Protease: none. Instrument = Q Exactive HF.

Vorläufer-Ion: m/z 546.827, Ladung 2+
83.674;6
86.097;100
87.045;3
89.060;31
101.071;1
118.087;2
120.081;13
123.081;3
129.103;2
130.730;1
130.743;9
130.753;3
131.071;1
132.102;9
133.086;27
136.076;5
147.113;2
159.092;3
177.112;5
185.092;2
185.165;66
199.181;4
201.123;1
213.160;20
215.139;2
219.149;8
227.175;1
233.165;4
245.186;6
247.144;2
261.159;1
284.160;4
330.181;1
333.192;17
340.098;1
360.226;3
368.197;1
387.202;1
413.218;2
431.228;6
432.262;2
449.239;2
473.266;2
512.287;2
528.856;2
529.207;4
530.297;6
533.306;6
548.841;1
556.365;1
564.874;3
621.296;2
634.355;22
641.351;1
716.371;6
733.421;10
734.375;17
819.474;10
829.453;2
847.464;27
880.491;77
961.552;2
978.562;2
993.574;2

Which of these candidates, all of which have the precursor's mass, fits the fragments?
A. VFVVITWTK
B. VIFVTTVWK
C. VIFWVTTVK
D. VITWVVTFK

Option B, VIFVTTVWK. b and y ions matched to peaks: 3 for A, 10 for B, 7 for C and 4 for D.

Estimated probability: 0.99
Fragment ions:
- imm(L/I), 86.10
- imm(F), 120.08
- y_1-H2O, 129.10
- y_1, 147.11
- imm(W), 159.09
- a_2, 185.17
- internal VT, 201.12
- b_2, 213.16
- internal FV-CO, 219.15
- internal IF-CO, 233.17
- internal FV, 247.14
- internal IF, 261.16
- y_2, 333.19
- b_3, 360.23
- internal TVW, 387.20
- y_3, 432.26
- internal FVTT, 449.24
- y_4, 533.31
- y_5, 634.36
- y_6, 733.42
- y_7, 880.49
- y_8, 993.57